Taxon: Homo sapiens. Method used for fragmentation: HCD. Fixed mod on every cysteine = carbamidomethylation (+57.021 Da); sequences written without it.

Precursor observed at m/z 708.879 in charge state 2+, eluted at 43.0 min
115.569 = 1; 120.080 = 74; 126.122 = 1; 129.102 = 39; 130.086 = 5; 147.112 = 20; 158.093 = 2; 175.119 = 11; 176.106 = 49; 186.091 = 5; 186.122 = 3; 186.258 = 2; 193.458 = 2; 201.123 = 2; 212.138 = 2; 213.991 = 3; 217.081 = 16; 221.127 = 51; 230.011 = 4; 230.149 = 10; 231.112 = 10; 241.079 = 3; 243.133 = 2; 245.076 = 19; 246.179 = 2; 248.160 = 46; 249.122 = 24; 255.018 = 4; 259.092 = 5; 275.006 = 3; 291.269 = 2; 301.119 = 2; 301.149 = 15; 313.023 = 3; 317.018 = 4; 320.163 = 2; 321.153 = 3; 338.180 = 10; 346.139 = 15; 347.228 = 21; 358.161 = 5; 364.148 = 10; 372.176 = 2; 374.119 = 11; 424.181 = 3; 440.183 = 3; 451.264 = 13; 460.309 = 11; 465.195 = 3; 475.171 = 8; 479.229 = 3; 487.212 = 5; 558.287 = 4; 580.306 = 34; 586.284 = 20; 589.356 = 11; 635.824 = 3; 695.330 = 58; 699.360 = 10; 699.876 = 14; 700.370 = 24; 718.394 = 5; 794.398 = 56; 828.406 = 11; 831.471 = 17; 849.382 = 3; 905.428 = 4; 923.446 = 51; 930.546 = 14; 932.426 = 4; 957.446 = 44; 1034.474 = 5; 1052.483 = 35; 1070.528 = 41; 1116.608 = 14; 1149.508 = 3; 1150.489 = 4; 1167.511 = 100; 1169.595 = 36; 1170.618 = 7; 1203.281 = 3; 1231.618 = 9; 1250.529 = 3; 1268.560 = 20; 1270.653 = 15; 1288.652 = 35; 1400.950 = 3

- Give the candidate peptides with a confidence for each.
  KGDGEVLEEIVTK
Reliability: firm

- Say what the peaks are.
  y1 = 147.112, y2 = 248.160, y3 = 347.228, y4 = 460.309, y5 = 589.356, y6 = 718.394, y7 = 831.471, y8 = 930.546, y10 = 1116.608, y11 = 1231.618, y12 = 1288.652, b2 = 186.122, b3 = 301.149, b5 = 487.212, b6 = 586.284, b7 = 699.360, b8 = 828.406, b9 = 957.446, b9^2 = 479.229, b10 = 1070.528, b11 = 1169.595, b12 = 1270.653, b12^2 = 635.824, y1-18 = 129.102, y1-17 = 130.086, y2-18 = 230.149, a6 = 558.287, prec-18^2 = 699.876, prec-17^2 = 700.370, int LEE = 372.176

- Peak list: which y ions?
  y1, y2, y3, y4, y5, y6, y7, y8, y10, y11 and y12.

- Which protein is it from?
  ADP-ribosylation factor-like protein 6-interacting protein 4 (ARL6IP4, Q66PJ3), residues 199 to 211.

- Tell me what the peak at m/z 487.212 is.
  Ion b5 is the peak at m/z 487.212: the first 5 residues (KGDGE), charge 1+.